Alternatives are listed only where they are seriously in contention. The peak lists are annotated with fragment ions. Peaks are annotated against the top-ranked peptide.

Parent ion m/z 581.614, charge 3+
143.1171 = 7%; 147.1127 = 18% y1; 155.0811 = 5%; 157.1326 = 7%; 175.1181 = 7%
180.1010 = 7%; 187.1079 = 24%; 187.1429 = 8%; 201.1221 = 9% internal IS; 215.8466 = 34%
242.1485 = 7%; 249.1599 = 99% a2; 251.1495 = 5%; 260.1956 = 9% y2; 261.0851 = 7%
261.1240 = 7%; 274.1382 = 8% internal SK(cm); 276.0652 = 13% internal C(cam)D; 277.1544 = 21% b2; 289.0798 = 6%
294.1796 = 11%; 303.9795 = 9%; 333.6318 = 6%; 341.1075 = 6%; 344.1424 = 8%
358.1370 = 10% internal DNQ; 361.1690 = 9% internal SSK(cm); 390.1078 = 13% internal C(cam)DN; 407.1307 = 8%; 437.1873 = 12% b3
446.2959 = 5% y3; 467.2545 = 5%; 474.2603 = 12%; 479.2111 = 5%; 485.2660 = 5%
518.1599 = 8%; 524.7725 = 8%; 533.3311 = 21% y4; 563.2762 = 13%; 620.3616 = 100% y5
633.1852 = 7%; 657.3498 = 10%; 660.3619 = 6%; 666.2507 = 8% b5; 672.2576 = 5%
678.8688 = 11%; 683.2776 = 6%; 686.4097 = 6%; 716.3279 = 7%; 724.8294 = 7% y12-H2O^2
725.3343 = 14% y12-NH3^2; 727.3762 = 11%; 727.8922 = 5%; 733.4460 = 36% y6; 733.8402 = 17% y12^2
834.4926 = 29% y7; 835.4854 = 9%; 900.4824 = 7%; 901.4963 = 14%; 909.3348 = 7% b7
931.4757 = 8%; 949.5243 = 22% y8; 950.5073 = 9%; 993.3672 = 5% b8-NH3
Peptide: YIC(cam)DNQDTISSK(cm)LK, probability 75%
Observed mass: 1741.820 Da

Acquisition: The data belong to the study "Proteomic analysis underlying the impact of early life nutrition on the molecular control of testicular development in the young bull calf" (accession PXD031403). Sample species: Bos taurus. Sample conditions: material: testes parenchyma. Protein digestion was performed with trypsin. The spectra come from Q Exactive, and fragmentation was by HCD.